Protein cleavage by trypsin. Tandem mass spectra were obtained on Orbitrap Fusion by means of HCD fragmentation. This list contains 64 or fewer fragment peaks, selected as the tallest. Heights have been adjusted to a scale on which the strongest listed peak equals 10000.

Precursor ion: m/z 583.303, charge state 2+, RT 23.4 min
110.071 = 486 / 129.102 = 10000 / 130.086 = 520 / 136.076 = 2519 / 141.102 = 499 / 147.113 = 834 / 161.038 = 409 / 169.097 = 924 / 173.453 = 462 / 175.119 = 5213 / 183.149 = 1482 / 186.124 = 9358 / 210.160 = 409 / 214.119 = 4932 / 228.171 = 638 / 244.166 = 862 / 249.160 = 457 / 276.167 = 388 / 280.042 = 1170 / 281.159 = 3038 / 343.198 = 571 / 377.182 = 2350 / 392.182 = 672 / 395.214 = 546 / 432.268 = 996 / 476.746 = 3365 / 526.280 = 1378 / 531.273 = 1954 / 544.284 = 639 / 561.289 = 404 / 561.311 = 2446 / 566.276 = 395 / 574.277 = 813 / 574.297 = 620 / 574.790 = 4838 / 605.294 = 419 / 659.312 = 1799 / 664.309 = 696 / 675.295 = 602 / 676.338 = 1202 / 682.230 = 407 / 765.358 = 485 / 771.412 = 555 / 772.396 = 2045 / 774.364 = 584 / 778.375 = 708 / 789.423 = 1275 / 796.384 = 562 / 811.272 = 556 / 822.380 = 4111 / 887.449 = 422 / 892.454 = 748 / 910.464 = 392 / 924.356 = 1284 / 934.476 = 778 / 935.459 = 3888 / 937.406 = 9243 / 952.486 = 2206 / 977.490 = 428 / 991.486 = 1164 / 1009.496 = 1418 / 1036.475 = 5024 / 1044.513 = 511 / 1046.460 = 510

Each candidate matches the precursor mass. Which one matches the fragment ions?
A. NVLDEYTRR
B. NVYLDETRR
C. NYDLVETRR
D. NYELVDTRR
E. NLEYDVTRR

Choice B (NVYLDETRR).

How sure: 99%
Fragment assignments: 136.08 (Y immonium); 175.12 (y1); 186.12 (a2); 214.12 (b2); 281.16 (y4++); 377.18 (b3); 392.18 (int YLD); 395.21 (y6++); 432.27 (y3); 476.75 (y7++); 526.28 (y8++); 544.28 (y4-NH3); 561.31 (y4); 574.30 (parent-H2O++); 574.79 (parent-NH3++); 605.29 (b5); 659.31 (y5-NH3); 676.34 (y5); 771.41 (y6-H2O); 772.40 (y6-NH3); 789.42 (y6); 934.48 (y7-H2O); 935.46 (y7-NH3); 952.49 (y7); 991.49 (b8)